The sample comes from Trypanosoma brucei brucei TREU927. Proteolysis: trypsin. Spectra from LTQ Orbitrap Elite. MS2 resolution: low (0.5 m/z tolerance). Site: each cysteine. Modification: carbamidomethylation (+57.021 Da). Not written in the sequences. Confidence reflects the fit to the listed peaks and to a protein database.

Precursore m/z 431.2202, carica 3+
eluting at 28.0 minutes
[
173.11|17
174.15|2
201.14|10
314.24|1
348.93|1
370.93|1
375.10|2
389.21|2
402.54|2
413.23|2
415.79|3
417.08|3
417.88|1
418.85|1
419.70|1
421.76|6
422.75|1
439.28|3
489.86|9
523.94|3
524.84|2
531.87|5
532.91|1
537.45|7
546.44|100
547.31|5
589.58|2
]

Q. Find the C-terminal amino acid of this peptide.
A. Arginine (R).

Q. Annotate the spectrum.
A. 439.28 -> y7 2+, 489.86 -> y8 2+, 546.44 -> y9 2+, 201.14 -> b2, 537.45 -> y9-H2O 2+, 173.11 -> a2

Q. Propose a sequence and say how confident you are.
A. SILTHSEAMFR
Confidence: confident
Alternative assignments: none close

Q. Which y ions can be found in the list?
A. y7, y8 and y9.